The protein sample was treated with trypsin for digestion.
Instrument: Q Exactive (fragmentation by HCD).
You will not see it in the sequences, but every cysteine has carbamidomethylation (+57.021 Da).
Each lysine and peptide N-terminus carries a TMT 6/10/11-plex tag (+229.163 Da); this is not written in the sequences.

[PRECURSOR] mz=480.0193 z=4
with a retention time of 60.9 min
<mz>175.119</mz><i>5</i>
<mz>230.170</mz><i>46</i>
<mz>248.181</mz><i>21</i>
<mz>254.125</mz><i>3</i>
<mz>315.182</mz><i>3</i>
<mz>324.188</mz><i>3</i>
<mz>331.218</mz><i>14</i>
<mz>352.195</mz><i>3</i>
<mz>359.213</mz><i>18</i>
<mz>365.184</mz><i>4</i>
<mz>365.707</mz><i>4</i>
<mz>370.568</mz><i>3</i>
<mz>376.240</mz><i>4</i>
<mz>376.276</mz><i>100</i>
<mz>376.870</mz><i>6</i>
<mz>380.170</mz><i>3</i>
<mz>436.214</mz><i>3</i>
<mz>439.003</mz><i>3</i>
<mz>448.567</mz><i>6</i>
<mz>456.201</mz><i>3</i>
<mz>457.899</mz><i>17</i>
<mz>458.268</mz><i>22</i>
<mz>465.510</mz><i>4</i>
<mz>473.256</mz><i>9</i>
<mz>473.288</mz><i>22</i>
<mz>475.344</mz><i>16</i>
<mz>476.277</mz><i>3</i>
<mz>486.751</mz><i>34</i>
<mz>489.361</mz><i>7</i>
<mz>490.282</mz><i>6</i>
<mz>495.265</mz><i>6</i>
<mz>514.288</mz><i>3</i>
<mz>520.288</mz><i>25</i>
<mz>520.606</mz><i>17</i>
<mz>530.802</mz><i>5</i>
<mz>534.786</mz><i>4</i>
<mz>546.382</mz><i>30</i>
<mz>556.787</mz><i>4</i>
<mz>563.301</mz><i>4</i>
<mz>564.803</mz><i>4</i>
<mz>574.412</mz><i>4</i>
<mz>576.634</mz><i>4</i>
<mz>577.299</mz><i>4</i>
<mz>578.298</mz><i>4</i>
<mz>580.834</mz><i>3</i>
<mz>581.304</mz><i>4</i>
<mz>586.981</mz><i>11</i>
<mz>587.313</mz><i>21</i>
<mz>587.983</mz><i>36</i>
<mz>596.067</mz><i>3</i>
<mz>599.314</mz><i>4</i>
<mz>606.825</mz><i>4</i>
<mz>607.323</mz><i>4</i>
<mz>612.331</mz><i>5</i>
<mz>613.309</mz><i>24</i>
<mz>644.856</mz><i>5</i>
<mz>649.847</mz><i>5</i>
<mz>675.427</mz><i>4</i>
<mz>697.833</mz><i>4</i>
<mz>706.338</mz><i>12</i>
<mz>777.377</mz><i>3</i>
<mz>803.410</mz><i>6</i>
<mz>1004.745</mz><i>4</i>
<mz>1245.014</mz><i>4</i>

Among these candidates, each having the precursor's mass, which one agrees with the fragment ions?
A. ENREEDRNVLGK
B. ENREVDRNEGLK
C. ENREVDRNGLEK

B, peptide ENREVDRNEGLK.

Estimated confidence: confident, 99%
Ions assigned:
- y1, 376.276
- y2, 489.361
- y3, 546.382
- y4, 675.427
- y6^2, 473.288
- y7^2, 530.802
- y9^2, 644.856
- y11^3, 520.288
- b1, 359.213
- b2, 473.256
- b3^2, 315.182
- b6^2, 486.751
- b7^2, 564.803
- b7^3, 376.870
- b9^3, 457.899
- b3-NH3, 612.331
- b8-NH3^2, 613.309
- b10-NH3^2, 706.338
- a1, 331.218
- whole tag, 230.170